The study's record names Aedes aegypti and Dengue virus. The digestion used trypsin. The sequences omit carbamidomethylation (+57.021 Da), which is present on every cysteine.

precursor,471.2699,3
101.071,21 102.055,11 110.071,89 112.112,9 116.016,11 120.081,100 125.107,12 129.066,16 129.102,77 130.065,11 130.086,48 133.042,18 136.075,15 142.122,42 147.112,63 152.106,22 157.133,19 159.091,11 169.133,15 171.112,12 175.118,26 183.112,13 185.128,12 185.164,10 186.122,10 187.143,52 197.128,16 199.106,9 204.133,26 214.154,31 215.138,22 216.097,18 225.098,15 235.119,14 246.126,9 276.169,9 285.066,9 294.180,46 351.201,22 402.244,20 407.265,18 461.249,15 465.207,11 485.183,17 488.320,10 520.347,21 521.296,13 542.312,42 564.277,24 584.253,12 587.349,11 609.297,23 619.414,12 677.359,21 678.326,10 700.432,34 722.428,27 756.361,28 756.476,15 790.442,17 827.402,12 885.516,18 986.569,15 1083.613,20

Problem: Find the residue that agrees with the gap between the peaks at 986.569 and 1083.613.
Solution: A residue mass of 97.053, that of proline (P), matches the observed gap of 97.044.

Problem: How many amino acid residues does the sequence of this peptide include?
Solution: Residue count: 12.

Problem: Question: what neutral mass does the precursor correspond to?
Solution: Mass (neutral) 1410.788 Da, computed as (m/z − 1.00728) × 3.

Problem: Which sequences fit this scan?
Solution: LTNPTEHVILFK
P(correct): 99%

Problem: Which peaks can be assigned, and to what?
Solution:
102.055 → imm E
110.071 → imm H
120.081 → imm F
129.102 → y1-H2O
130.086 → y1-NH3
147.112 → y1
171.112 → int(PT-CO)
187.143 → a2
197.128 → b2-H2O
199.106 → int(PT)
204.133 → y3++
215.138 → b2
216.097 → int(TN)
276.169 → y2-H2O
294.180 → y2
407.265 → y3
465.207 → int(PTEH)
520.347 → y4
542.312 → y9++
564.277 → int(PTEHV)
619.414 → y5
677.359 → int(PTEHVI)
756.476 → y6
885.516 → y7
986.569 → y8
1083.613 → y9